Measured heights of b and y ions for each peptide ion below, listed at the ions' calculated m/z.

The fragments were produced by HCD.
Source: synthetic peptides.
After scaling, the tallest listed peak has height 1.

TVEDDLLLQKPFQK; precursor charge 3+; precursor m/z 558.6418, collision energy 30
[147.113,0.09][y1]  [201.123,0.32][b2]  [275.171,0.03][y2]  [330.166,0.02][b3]  [388.227,0.01][y6^2]  [422.240,0.02][y3]  [444.769,0.04][y7^2]  [445.193,0.07][b4]  [501.311,0.08][y8^2]  [519.293,0.28][y4]
[557.853,0.06][y9^2]  [615.366,0.08][y10^2]  [647.388,0.15][y5]  [672.880,0.17][y11^2]  [737.401,1.00][y12^2]  [775.446,0.20][y6]  [786.935,0.10][y13^2]  [888.530,0.29][y7]  [1001.614,0.12][y8]  [1114.698,0.01][y9]

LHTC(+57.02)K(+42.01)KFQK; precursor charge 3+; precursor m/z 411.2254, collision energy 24
[147.113,0.09][y1]  [251.150,0.35][b2]  [275.171,0.02][y2]  [352.198,0.03][b3]  [360.724,0.02][y5^2]  [422.240,0.10][y3]  [440.739,0.07][y6^2]  [479.252,0.04][b7^2]  [491.263,1.00][y7^2]  [543.282,0.09][b8^2]
[550.335,0.05][y4]  [559.792,0.57][y8^2]  [682.334,0.05][b5]  [720.440,0.06][y5]  [880.471,0.02][y6]  [981.519,0.01][y7]

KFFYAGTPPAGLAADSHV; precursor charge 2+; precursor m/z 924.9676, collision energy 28
[255.145,0.14][y2]  [276.171,0.07][b2]  [342.177,0.17][y3]  [423.239,0.09][b3]  [457.204,0.06][y4]  [517.767,0.03][y11^2]  [528.241,0.06][y5]  [586.302,0.10][b4]  [599.278,0.08][y6]  [657.340,0.18][b5]
[714.361,0.07][b6]  [754.383,0.02][b15^2]  [769.384,0.09][y8]  [815.409,0.48][b7]  [840.421,0.03][y9]  [866.428,0.21][b17^2]  [912.461,0.03][b8]  [937.474,0.11][y10]  [1034.526,1.00][y11]  [1080.551,0.03][b10]
[1135.574,0.07][y12]  [1192.596,0.22][y13]  [1250.657,0.03][b12]  [1263.633,0.12][y14]  [1321.694,0.03][b13]  [1426.696,0.04][y15]  [1507.758,0.02][b15]  [1594.790,0.02][b16]

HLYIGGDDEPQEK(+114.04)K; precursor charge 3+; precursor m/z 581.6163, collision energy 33
[147.113,0.08][y1]  [251.150,0.48][b2]  [292.663,0.03][b5^2]  [321.174,0.01][b6^2]  [372.206,0.85][y5^2]  [389.251,0.29][y2]  [414.214,0.40][b3]  [518.293,0.24][y3]  [527.298,0.34][b4]  [580.265,0.02][y9^2]
[584.319,0.17][b5]  [641.341,0.16][b6]  [646.352,0.19][y4]  [743.405,1.00][y5]  [756.367,0.25][b7]  [871.394,0.57][b8]  [987.474,0.02][y7]  [1000.437,0.32][b9]  [1102.501,0.01][y8]  [1159.523,0.02][y9]
[1216.544,0.04][y10]

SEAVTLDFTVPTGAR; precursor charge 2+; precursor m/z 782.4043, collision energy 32
[175.119,0.12][y1]  [217.082,0.64][b2]  [288.119,1.00][b3]  [387.187,0.15][b4]  [488.235,0.07][b5]  [501.278,0.77][y5]  [600.346,0.24][y6]  [601.319,0.05][b6]  [701.394,0.33][y7]  [848.462,0.59][y8]
[963.489,0.90][y9]  [1076.573,0.55][y10]  [1177.621,0.99][y11]  [1276.690,0.12][y12]  [1347.727,0.08][y13]

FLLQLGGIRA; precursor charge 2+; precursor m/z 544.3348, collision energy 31
[246.156,0.05][y2]  [261.160,0.83][b2]  [357.716,0.04][y7^2]  [359.240,0.02][y3]  [374.244,0.13][b3]  [414.259,0.05][y8^2]  [416.262,0.10][y4]  [473.283,0.83][y5]  [502.302,0.08][b4]  [586.367,0.86][y6]
[615.386,0.03][b5]  [714.426,0.79][y7]  [827.510,1.00][y8]  [940.594,0.09][y9]

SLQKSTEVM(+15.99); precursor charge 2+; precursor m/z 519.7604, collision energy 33
[166.053,1.00][y1]  [201.123,0.24][b2]  [265.122,0.29][y2]  [329.182,0.08][b3]  [457.277,0.03][b4]  [495.212,0.02][y4]  [544.309,0.05][b5]  [582.244,0.02][y5]  [645.357,0.05][b6]  [710.339,0.15][y6]
[774.399,0.17][b7]  [838.398,0.19][y7]  [873.468,0.06][b8]

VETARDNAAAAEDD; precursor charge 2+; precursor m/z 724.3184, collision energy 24
[134.045,0.15][y1]  [229.118,0.21][b2]  [249.072,0.67][y2]  [330.166,0.03][b3]  [378.114,0.43][y3]  [429.209,0.05][b8^2]  [449.151,0.52][y4]  [464.728,0.22][b9^2]  [500.246,0.64][b10^2]  [520.189,0.34][y5]
[535.765,0.46][b11^2]  [557.304,0.05][b5]  [591.226,0.13][y6]  [600.286,0.44][b12^2]  [610.263,0.04][y12^2]  [657.800,0.36][b13^2]  [662.263,0.05][y7]  [672.331,0.03][b6]  [786.374,0.10][b7]  [857.411,0.32][b8]
[928.448,0.80][b9]  [999.485,1.00][b10]  [1047.434,0.03][y10]  [1070.522,0.70][b11]  [1118.471,0.03][y11]  [1199.565,0.28][b12]  [1219.519,0.12][y12]

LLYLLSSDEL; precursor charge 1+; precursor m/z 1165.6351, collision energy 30
[227.175,0.37][b2]  [261.145,0.02][y2]  [376.171,0.01][y3]  [390.239,1.00][b3]  [463.203,0.01][y4]  [503.323,0.34][b4]  [550.235,0.03][y5]  [616.407,0.06][b5]  [663.320,0.03][y6]  [703.439,0.02][b6]

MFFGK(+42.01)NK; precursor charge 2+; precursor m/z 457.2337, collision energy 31
[147.113,0.03][y1]  [261.156,0.25][y2]  [279.116,0.21][b2]  [318.179,0.04][y5^2]  [391.713,0.02][y6^2]  [426.185,0.02][b3]  [431.261,0.11][y3]  [488.283,0.51][y4]  [635.351,1.00][y5]  [782.420,0.35][y6]